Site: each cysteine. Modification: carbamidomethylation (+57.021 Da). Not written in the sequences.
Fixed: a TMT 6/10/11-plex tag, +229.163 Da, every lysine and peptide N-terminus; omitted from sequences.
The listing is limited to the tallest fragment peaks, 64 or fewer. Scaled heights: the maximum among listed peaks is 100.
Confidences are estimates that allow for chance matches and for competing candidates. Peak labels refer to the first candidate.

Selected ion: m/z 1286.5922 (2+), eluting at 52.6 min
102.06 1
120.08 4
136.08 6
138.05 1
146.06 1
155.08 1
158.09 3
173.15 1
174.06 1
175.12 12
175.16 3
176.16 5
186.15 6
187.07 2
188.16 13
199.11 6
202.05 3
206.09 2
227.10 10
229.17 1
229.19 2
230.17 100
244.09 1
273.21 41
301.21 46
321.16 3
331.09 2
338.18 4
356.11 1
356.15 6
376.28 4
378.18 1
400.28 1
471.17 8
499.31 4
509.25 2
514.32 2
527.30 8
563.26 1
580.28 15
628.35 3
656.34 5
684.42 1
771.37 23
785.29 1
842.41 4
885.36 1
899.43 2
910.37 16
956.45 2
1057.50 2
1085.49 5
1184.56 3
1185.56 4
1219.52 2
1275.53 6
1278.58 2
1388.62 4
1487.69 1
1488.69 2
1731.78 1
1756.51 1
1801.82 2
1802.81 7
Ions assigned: whole tag = 230.17 | b(1)+ = 301.21 | a(1)+ = 273.21 | b(5)+ = 771.37 | y(7)-NH3+ = 910.37 | y(5)+ = 580.28 | y(1)+ = 175.12 | PE internal = 227.10 | b(3)+ = 527.30 | PEED internal = 471.17 | PE-CO internal = 199.11 | immonium Y = 136.08 | y(11)+ = 1275.53 | PEE internal = 356.15 | b(9)+ = 1085.49 | b(4)+ = 656.34 | y(12)+ = 1388.62 | immonium F = 120.08 | b(10)+ isotope = 1185.56 | a(3)+ = 499.31 | y(2)+ = 338.18 | b(6)+ = 842.41 | y(2)-NH3+ = 321.16 | b(10)+ = 1184.56 | y(1)-NH3+ = 158.09 | a(4)+ = 628.35 | y(17)+ = 1801.82 | b(8)+ = 956.45 | b(7)+ = 899.43 | DA internal = 187.07 | y(13)+ isotope = 1488.69 | a(9)+ = 1057.50 | y(4)+ = 509.25 | DAG internal = 244.09 | y(5)-NH3+ = 563.26 | immonium E = 102.06 | y(13)+ = 1487.69
Shortlist:
  APEEDAGGEVLGGSFW(+31.99)EAGNYR | probable
Mods: dioxidation on W16
Formula: C109[13C]4H163N28[15N]O40
Theoretical neutral mass: 2571.1717 Da
Precursor error: -0.7 ppm
Matched intensity: 84%
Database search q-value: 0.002
Taxon: Mus musculus
Observed mass: 2571.170 Da
Residues the ladder does not order: P2-E3, G12-E17, G19-N20

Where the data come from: Material from Mus musculus was analysed. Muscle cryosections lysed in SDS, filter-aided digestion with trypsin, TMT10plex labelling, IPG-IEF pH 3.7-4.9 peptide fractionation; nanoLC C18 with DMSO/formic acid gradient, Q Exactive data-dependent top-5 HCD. Sample conditions: strain: C57BL/6 background; material: tibialis anterior muscle; health: mixed: healthy and Duchenne muscular dystrophy models; time: 16 weeks of age; multiplexed genotypes: wild type, mdx, mdx52 (3 mice each); fraction: IEF fraction 08. Proteolysis was carried out with trypsin. Run on Q Exactive, fragmented with HCD.